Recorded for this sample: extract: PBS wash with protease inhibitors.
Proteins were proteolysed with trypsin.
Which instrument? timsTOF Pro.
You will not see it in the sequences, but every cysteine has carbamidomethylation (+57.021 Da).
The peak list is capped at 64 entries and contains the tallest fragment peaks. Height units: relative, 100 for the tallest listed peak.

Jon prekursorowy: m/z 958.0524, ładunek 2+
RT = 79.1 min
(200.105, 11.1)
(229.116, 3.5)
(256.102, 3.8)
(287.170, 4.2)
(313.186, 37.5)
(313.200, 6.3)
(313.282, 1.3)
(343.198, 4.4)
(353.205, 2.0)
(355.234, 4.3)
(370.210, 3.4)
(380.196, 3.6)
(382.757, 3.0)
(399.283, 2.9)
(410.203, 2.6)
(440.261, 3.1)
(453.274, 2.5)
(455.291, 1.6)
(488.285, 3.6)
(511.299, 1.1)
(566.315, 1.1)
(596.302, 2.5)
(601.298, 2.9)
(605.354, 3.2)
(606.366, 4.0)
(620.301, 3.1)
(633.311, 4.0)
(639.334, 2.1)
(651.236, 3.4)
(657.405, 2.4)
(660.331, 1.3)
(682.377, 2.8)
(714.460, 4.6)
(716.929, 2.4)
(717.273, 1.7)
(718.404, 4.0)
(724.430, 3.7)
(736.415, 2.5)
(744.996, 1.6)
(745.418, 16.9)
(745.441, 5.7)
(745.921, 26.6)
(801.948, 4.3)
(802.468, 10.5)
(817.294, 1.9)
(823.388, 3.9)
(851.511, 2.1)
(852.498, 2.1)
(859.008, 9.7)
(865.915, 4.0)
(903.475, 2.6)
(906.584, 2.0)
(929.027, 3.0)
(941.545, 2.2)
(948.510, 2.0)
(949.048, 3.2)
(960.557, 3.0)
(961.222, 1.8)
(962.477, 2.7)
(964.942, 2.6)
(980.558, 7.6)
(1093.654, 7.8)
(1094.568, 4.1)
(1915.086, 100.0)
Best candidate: AQLIGPEILEHLLLAER
Confidence in the match: almost certain, 99%
Modifications: none
Formula: C87H147N23O25
Monoisotopic mass: 1914.0938 Da
Error: -1.9 ppm
Cleavages seen: 8 of 16
Measured neutral mass: 1914.090 Da
Residues the ladder does not order: A1-Q2, G5-I8, L14-R17
Assigned peaks:
  200.11 b2
  313.19 b3
  355.23 int QLI
  380.20 int LEH
  453.27 int PEIL
  488.29 y4
  714.46 y6
  736.42 y13-H2O²⁺
  745.42 y13²⁺
  745.92 y13²⁺ M+1
  851.51 y7
  949.05 parent-H2O²⁺
  980.56 y8
  1093.65 y9